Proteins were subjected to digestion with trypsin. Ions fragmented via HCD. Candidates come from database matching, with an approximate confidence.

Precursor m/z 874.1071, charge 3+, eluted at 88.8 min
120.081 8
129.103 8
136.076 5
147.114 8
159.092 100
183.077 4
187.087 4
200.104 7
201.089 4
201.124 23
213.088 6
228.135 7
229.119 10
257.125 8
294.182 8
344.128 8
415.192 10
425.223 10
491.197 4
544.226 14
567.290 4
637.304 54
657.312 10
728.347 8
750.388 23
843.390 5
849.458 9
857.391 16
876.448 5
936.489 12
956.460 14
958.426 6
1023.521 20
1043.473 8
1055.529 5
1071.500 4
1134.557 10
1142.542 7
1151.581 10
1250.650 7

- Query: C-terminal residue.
  Lysine (K).

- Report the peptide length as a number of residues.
  23 residues long.

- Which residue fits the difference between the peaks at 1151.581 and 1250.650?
  That is a gap of 99.069, so it matches valine (V) (residue mass 99.068).

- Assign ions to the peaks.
  y1+ +K = 147.114, y2+ +F = 294.182, y3+ +M = 425.223, y5+ +PD = 637.304, y6+ +L = 750.388, y7+ +V = 849.458, y8+ +S = 936.489, y9+ +S = 1023.521, y10+ +Q = 1151.581, y11+ +V = 1250.650, b2+ +DI = 229.119, b8+ = 958.426, b9+ +I = 1071.500, b10+ +A = 1142.542, y1-H2O+ = 129.103, y10-NH3+ = 1134.557, y10-H2O++ = 567.290, a2+ = 201.124, int. AE-H2O = 183.077, int. AE = 201.089, int. PD = 213.088, int. VQ = 228.135, int. PDM = 344.128, int. PDMF = 491.197, int. PSTEE = 544.226, int. PSTEEI = 657.312, imm F = 120.081, imm W = 159.092

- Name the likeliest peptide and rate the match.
  DIWPSTEEIAEVVQSSVLPDMFK
Conf.: good
Other contenders: none

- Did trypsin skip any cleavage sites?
  Missed sites: 0.

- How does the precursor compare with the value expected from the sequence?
  Referenced to the computed m/z of 874.0999, the error is +8.3 ppm.

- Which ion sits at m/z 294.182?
  For m/z 294.182, the assignment is y2+: the last 2 residues (FK), charge 1+.